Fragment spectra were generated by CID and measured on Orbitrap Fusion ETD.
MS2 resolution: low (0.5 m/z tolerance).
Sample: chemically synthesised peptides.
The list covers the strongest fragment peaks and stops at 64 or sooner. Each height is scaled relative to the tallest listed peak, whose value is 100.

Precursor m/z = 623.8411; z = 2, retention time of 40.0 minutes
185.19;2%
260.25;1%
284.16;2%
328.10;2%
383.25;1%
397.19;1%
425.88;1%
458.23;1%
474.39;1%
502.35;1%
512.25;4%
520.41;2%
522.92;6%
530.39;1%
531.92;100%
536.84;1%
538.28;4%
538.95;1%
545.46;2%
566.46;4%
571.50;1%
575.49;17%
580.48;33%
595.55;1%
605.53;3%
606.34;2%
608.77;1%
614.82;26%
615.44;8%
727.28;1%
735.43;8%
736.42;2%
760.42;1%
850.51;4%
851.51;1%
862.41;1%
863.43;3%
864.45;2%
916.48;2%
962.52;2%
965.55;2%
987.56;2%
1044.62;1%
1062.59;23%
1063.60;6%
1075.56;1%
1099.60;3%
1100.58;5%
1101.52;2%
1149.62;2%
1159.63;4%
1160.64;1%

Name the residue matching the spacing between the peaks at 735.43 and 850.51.
Subtraction gives 115.08, which matches the residue mass of aspartate (D) (115.03).

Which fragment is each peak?
y9++ = 531.92, parent-H2O++ = 614.82, y9+ = 1062.59, y10++ = 575.49, y6+ = 735.43, y9+ isotope = 1063.60, y9-H2O++ = 522.92, b10+ = 1100.58, b5+ = 512.25, y7+ = 850.51, y10-H2O++ = 566.46, b9+ = 987.56, y4+ = 520.41, y6+ isotope = 736.42, b10+ isotope = 1101.52, y7+ isotope = 851.51, y2+ = 260.25

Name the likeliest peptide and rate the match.
PSPDDSKFLLK
Confidence in the match: confident

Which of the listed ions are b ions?
b5, b9 and b10.